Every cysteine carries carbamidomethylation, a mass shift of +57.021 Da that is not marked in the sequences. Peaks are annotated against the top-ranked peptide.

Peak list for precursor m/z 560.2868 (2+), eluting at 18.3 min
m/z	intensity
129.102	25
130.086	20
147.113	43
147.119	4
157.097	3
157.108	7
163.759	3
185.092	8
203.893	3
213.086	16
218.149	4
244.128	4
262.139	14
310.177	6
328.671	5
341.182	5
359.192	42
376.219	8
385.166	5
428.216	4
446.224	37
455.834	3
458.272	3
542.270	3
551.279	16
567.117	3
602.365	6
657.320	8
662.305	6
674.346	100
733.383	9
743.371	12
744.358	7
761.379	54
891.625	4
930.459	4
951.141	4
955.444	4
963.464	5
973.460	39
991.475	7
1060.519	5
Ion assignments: {"674.35": "b6", "761.38": "b7", "147.11": "y1", "359.19": "y3", "973.46": "b9", "446.22": "y4", "129.10": "y1-18", "130.09": "y1-17", "213.09": "internal PD", "551.28": "p-18^2", "262.14": "y2", "743.37": "b7-18", "733.38": "a7", "657.32": "b6-17", "185.09": "internal SP", "744.36": "b7-17", "662.31": "y6", "341.18": "y3-18", "963.46": "y9", "328.67": "b6-18^2", "955.44": "b9-18", "244.13": "y2-18", "428.22": "y4-18", "157.10": "internal SP-28", "458.27": "b4"}
Peptide matches: {"RSLTTDSPDK": 0.99}
Modifications: none
Error: +2.0 ppm
Intensity explained: 86%
Bonds covered: 6 of 9
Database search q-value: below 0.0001
Protein: Dedicator of cytokinesis protein 1 isoform X1 (LOC113495489, A0A7E5VP45)
Protein positions: 330-339
Observed mass: 1118.559 Da
Order taken from the database: S2-T4, T5-D6

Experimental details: Sampled organism(s): Trichoplusia ni. The sample: strain: High Five cells; material: purified recombinant human UBR4/KCMF1/CALM1 complex with copurified insect proteins; extract: HisTrap affinity and size-exclusion purification. Protein cleavage by trypsin. Recorded with HCD fragmentation (instrument: Orbitrap Exploris 480).